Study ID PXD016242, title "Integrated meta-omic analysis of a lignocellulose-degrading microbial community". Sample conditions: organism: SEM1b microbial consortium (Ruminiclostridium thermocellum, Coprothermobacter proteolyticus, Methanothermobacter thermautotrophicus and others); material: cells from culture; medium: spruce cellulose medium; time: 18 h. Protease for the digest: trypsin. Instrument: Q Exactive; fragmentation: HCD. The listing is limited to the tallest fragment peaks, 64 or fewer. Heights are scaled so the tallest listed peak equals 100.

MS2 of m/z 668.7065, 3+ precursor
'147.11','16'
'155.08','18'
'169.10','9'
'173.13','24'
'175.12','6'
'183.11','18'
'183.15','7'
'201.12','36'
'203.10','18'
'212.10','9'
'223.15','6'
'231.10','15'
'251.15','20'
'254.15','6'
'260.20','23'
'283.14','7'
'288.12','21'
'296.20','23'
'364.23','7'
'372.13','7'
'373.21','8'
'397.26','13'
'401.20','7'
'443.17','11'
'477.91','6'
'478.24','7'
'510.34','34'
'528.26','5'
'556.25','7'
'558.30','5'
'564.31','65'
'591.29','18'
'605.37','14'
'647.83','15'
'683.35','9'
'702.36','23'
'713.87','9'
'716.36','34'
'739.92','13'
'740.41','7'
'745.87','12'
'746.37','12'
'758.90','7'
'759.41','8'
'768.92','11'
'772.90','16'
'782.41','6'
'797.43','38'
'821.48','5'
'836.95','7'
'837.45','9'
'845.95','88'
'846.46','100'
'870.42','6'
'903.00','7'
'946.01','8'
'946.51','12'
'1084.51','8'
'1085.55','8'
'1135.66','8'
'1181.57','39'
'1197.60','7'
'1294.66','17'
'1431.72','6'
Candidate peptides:
1) ISLPGGC[Carbamidomethyl]AIGTRPVDLHLK | secure, 99%
Chemical formula: C88H150N26O25S; Share of listed intensity explained: 56%; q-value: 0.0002; Species: Acetivibrio thermocellus; Measured neutral mass: 2003.098 Da; Order not fixed by the main ion series: C7-I9, G10-R12, P13-D15
Annotation:
mz,ion
147.11,y1
173.13,a2
183.11,b2-H2O
201.12,b2
212.10,int PGG
260.20,y2
296.20,b3-H2O
364.23,int LHL
372.13,int PGGC[Carbamidomethyl]
397.26,y3
443.17,int PGGC[Carbamidomethyl]A
510.34,y4
556.25,int PGGC[Carbamidomethyl]AI
564.31,y16+++
740.41,y13++
768.92,y14++
797.43,y15++
821.48,y7
836.95,y16-H2O++
837.45,y16-NH3++
845.95,y16++
846.46,y16++ 13C
946.01,y18++
946.51,y18++ 13C
1135.66,y10